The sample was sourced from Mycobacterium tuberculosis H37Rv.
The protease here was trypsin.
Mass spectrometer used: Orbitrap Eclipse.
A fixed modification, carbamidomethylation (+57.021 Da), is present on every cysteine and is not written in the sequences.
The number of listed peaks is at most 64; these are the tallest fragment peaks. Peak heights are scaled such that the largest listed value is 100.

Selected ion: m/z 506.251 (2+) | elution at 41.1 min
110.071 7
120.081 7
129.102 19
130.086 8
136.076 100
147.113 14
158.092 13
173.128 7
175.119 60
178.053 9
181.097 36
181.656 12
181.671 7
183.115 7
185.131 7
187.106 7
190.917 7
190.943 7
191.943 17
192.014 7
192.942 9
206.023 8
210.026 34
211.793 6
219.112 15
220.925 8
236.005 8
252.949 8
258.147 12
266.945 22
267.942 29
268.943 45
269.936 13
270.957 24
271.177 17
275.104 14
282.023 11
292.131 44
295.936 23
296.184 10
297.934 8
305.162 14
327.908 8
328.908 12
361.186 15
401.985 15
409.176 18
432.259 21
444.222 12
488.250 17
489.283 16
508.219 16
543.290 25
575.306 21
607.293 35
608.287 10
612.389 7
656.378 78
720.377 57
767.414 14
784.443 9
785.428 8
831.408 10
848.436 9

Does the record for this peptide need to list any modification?
Yes, it bears oxidation on M5.

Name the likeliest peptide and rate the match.
YQIVM(+15.99)GER [99%]

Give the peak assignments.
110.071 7 unknown
120.081 7 unknown
129.102 19 unknown
130.086 8 unknown
136.076 100 Y immonium
147.113 14 unknown
158.092 13 y1-NH3
173.128 7 unknown
175.119 60 y1
178.053 9 unknown
181.097 36 unknown
181.656 12 unknown
181.671 7 unknown
183.115 7 unknown
185.131 7 unknown
187.106 7 unknown
190.917 7 unknown
190.943 7 unknown
191.943 17 unknown
192.014 7 unknown
192.942 9 unknown
206.023 8 unknown
210.026 34 unknown
211.793 6 unknown
219.112 15 unknown
220.925 8 unknown
236.005 8 unknown
252.949 8 unknown
258.147 12 unknown
266.945 22 unknown
267.942 29 unknown
268.943 45 unknown
269.936 13 unknown
270.957 24 unknown
271.177 17 unknown
275.104 14 b2-NH3
282.023 11 unknown
292.131 44 b2
295.936 23 unknown
296.184 10 unknown
297.934 8 unknown
305.162 14 unknown
327.908 8 unknown
328.908 12 unknown
361.186 15 y3
401.985 15 unknown
409.176 18 unknown
432.259 21 unknown
444.222 12 y4-CH4SO
488.250 17 unknown
489.283 16 unknown
508.219 16 y4
543.290 25 y5-CH4SO
575.306 21 unknown
607.293 35 y5
608.287 10 unknown
612.389 7 unknown
656.378 78 y6-CH4SO
720.377 57 y6
767.414 14 unknown
784.443 9 unknown
785.428 8 unknown
831.408 10 y7-NH3
848.436 9 y7